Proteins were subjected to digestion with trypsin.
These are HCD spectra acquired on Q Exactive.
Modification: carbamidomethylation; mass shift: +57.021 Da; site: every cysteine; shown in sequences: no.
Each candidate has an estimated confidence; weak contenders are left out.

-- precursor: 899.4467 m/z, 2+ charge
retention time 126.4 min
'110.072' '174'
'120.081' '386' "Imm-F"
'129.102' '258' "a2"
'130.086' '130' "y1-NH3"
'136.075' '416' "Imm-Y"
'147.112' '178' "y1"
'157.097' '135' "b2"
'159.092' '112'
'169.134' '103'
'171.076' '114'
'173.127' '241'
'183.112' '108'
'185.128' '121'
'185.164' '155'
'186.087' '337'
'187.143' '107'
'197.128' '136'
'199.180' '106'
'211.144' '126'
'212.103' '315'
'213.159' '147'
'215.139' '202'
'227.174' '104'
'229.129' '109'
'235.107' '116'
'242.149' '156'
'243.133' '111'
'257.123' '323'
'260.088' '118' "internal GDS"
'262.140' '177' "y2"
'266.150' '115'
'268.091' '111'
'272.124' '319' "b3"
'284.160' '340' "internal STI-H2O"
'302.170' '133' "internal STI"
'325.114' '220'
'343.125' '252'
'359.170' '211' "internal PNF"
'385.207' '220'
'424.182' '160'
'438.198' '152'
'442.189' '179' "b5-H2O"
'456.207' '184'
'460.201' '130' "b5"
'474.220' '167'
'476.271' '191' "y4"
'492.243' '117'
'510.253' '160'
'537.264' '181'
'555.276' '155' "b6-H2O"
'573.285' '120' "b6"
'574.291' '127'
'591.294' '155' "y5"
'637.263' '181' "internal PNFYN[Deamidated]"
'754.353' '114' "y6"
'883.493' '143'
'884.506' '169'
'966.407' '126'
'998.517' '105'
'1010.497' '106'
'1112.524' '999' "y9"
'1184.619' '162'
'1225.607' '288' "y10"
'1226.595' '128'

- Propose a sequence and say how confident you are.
  VGDSTILPNFYN[Deamidated]TLDK
Assignment confidence: near certain
Other contenders: none found

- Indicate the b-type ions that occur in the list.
  b2, b3, b5 and b6.

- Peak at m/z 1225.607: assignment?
  The ion y10 accounts for m/z 1225.607: the last 10 residues (LPNFYNTLDK), charge 1+.

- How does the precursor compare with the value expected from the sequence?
  Error in ppm: -2.4 (calculated m/z 899.4489).

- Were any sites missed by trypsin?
  Count: 0.